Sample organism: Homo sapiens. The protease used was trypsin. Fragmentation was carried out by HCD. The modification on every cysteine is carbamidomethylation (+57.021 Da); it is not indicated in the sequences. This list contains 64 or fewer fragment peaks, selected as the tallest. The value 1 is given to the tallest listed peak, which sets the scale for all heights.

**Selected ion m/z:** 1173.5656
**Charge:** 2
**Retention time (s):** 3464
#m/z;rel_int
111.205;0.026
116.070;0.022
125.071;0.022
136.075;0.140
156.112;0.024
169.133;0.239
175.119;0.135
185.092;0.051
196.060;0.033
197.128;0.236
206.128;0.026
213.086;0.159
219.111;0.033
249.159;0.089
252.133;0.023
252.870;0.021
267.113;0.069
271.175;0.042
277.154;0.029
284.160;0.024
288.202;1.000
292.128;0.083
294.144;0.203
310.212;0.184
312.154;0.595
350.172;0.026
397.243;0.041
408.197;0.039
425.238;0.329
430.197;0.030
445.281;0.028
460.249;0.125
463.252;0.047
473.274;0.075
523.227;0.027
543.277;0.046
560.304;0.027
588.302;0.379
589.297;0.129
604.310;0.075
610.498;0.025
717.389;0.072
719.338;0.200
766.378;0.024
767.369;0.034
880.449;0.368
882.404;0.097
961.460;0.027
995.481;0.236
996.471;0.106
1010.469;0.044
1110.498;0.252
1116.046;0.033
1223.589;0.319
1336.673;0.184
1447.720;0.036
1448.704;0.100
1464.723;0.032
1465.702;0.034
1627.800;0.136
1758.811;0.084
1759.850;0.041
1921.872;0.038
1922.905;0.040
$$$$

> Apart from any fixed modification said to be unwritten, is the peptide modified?
No, there is none to report.

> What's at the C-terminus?
Arginine, symbol R.

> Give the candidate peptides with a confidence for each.
DPVLYMYQLLDDYKEGDLR
Confidence: very high, 99%

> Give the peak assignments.
y1	175.119
y2	288.202
y4	460.249
y5	589.297
y6	717.389
y7	880.449
y8	995.481
y9	1110.498
y10	1223.589
y11	1336.673
y12	1464.723
y13	1627.800
y14	1758.811
y15	1921.872
y15^2	961.460
y18^2	1116.046
b2	213.086
b3	312.154
b4	425.238
b5	588.302
b6	719.338
b7	882.404
b8	1010.469
y2-NH3	271.175
y12-NH3	1447.720
b3-H2O	294.144
a2	185.092
a3	284.160
a4	397.243
a5	560.304
int(PV-CO)	169.133
int(PV)	197.128
int(LY-CO)	249.159
int(LY)	277.154
int(YQ)	292.128
int(PVL)	310.212
int(LYM)	408.197
int(PVLY)	473.274
immonium Y	136.075

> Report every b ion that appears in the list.
b2, b3, b4, b5, b6, b7 and b8.